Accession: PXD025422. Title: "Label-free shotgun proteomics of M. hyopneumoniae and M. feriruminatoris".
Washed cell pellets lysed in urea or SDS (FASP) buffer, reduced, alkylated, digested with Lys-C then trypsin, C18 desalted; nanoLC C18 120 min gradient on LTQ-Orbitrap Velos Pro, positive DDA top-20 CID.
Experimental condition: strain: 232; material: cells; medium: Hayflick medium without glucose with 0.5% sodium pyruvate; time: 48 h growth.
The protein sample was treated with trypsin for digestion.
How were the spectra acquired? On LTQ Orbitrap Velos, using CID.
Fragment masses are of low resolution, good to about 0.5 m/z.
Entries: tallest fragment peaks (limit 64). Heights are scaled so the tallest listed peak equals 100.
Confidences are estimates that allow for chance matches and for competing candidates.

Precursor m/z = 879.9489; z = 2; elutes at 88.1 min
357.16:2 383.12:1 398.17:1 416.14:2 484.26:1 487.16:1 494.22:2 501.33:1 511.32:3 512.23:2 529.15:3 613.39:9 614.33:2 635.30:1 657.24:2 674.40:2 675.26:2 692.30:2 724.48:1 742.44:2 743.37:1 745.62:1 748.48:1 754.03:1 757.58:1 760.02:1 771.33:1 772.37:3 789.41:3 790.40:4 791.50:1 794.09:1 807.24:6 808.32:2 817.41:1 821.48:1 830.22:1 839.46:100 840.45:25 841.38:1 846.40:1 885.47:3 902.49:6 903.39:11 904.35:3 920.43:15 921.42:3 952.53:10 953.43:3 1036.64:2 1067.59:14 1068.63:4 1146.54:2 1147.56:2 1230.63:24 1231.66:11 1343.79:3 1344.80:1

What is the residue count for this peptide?
Residues: 15.

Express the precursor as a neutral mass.
Neutral mass: 1757.883 Da; formula: (m/z − 1.00728) × 2.

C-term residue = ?
Arginine (R).

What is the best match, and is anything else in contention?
{"TANEIYDIPEPLLDR": "99%"}

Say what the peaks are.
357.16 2 ?
383.12 1 ?
398.17 1 ?
416.14 2 ?
484.26 1 ?
487.16 1 ?
494.22 2 ?
501.33 1 ?
511.32 3 b5-H2O
512.23 2 ?
529.15 3 b5
613.39 9 y5
614.33 2 y5 iso1
635.30 1 ?
657.24 2 ?
674.40 2 ?
675.26 2 ?
692.30 2 ?
724.48 1 ?
742.44 2 y6
743.37 1 y6 iso1
745.62 1 ?
748.48 1 ?
754.03 1 ?
757.58 1 ?
760.02 1 ?
771.33 1 ?
772.37 3 ?
789.41 3 b7-H2O
790.40 4 b7-NH3
791.50 1 b7-NH3 iso1
794.09 1 ?
807.24 6 b7
808.32 2 b7 iso1
817.41 1 ?
821.48 1 ?
830.22 1 ?
839.46 100 y7
840.45 25 y7 iso1
841.38 1 ?
846.40 1 ?
885.47 3 ?
902.49 6 b8-H2O
903.39 11 b8-NH3
904.35 3 b8-NH3 iso1
920.43 15 b8
921.42 3 b8 iso1
952.53 10 y8
953.43 3 y8 iso1
1036.64 2 ?
1067.59 14 y9
1068.63 4 y9 iso1
1146.54 2 b10
1147.56 2 b10 iso1
1230.63 24 y10
1231.66 11 y10 iso1
1343.79 3 y11
1344.80 1 y11 iso1

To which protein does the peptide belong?
Lon protease (lon, Q600B5, Mesomycoplasma hyopneumoniae), residues 569 to 583.